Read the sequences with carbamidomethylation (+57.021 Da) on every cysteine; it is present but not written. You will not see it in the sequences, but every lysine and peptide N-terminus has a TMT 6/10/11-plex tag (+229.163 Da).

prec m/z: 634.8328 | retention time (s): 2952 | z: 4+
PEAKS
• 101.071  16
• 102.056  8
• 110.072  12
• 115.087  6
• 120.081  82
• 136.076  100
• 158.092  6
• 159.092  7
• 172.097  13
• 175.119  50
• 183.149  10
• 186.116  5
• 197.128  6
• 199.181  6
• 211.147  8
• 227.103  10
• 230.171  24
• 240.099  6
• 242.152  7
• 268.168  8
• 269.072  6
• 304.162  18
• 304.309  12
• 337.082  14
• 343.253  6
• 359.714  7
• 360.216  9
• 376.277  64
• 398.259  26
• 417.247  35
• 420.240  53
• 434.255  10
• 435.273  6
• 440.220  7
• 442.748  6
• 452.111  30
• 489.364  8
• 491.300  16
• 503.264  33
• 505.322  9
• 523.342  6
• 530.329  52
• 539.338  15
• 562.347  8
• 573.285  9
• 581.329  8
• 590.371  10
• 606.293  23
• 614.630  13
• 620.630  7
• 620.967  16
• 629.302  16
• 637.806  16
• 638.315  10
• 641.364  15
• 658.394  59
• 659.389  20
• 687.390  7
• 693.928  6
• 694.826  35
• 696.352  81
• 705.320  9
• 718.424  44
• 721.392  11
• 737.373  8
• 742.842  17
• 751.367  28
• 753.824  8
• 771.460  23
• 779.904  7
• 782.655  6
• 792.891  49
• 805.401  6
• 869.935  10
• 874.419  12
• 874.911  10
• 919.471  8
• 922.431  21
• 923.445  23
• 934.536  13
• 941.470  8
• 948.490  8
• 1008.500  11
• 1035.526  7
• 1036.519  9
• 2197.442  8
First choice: GFFDPNTHENLTYLQLLER
Estimated confidence: high
Next best: nothing close
PTMs: only the fixed ones; Elemental formula: C113[13C]4H175N28[15N]O34; Precursor error: +2.4 ppm; Share of listed intensity explained: 49%; Bond coverage: 14 of 18; Observed mass: 2535.302 Da; Order taken from the database: G1-F2, P5-T7, Y13-L14
Peak identities: 136.076 = immonium Y, 120.081 = immonium F, 696.352 = b4, 658.394 = y5, 530.329 = y4, 175.119 = y1, 792.891 = b12-18^2, 694.826 = b10^2, 417.247 = y3, 751.367 = b11^2, 230.171 = whole tag, 304.162 = y2, 101.071 = immonium Q, 637.806 = b9^2, 641.364 = y5-17, 934.536 = y7, 110.072 = immonium H, 874.419 = b13-18^2, 1008.500 = b7, 434.255 = b2, 874.911 = b13-17^2, 573.285 = b8^2, 102.056 = immonium E, 581.329 = b3, 242.152 = LQ internal, 158.092 = y1-17

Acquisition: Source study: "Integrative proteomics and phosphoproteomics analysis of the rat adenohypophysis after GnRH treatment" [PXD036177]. Species of origin: Rattus norvegicus. The enzyme used for digestion was trypsin. Fragment spectra were generated by HCD and measured on Q Exactive HF.